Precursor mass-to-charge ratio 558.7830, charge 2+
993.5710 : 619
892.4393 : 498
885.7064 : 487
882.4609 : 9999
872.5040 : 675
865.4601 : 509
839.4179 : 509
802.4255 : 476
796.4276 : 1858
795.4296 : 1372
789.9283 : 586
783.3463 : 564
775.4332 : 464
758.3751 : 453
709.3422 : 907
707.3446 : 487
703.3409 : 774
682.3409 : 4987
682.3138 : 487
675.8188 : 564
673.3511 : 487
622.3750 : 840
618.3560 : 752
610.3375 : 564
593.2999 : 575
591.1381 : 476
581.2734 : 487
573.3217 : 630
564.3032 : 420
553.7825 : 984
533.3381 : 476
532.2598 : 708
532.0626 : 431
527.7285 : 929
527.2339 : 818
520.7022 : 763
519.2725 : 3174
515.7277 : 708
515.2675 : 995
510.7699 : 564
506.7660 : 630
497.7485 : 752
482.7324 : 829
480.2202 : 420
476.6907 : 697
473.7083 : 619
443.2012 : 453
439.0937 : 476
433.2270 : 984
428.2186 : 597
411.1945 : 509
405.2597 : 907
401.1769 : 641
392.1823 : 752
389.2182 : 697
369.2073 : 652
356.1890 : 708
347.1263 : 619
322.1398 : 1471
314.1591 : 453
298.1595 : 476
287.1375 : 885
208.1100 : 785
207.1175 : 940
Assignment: SFSLYDISGK - confident, 99%
Mods: none
Precursor error: +1.4 ppm
Explained intensity: 38%
Backbone bonds with an ion: 5 of 9
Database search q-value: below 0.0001
Protein: Por secretion system C-terminal sorting domain-containing protein (SAMN05444388_104289, A0A1M5MS65)
Organism: Flavobacterium johnsoniae
Observed mass: 1115.551 Da
Order not fixed by the main ion series: D6-K10
Fragment annotation: y5 (519.27) | y6 (682.34) | y7 (795.43) | y8 (882.46) | y9++ (515.27) | b3 (322.14) | internal LYD (392.18)

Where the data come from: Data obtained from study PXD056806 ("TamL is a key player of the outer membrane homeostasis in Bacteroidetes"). Taxonomy: Flavobacterium johnsoniae. Enzyme: trypsin. Mass spectrometer: timsTOF Pro.